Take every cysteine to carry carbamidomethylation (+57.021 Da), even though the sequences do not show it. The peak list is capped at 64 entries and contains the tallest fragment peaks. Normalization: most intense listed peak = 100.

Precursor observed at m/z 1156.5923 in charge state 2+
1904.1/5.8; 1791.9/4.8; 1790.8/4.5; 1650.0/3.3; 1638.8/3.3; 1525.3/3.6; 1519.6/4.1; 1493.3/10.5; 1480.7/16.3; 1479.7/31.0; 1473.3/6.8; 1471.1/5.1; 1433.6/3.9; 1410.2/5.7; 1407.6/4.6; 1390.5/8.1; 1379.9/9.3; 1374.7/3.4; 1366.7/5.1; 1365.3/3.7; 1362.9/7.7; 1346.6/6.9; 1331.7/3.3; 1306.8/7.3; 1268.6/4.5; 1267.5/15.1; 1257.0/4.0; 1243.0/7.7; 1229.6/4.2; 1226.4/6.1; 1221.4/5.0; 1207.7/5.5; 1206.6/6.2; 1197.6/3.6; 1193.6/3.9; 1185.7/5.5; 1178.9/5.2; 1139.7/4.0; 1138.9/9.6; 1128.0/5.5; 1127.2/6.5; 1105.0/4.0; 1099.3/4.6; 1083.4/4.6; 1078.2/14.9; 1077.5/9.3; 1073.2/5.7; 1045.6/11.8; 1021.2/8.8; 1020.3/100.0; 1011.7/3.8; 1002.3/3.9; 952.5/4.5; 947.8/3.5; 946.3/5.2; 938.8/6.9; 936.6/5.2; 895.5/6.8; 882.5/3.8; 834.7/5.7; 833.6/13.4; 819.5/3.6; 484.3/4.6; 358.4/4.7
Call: ASN[Deamidated]TGAGDRFSSDVLPTLLVYK
Estimated probability: 85%
Other candidates: other (confidence 15%)
Formula: C102H162N26O35
Theoretical neutral mass: 2311.1696 Da
Share of listed intensity explained: 45%
Assigned peaks: 833.6 = y7 | 1045.6 = y9 | 819.5 = y14²⁺ | 1020.3 = y19²⁺ | 1077.5 = y20²⁺ | 1267.5 = b13 | 1366.7 = b14 | 1479.7 = b15 | 1790.8 = b18 | 1904.1 = b19 | 1229.6 = y11-H2O | 834.7 = y7 iso1 | 1268.6 = b13 iso1 | 1480.7 = b15 iso1

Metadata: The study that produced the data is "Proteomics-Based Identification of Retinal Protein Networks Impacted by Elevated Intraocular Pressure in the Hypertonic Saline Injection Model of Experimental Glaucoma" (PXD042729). The biological material was derived from Rattus norvegicus. Sample details: strain: Brown Norway; material: retina; health: ocular hypertension; treatment: hypertonic saline episcleral vein injection; time: 3 weeks after ocular hypertension. The enzyme used for digestion was trypsin. Analysis was carried out on LTQ Orbitrap Velos. Low-resolution MS/MS; allow 0.5 m/z on fragment masses.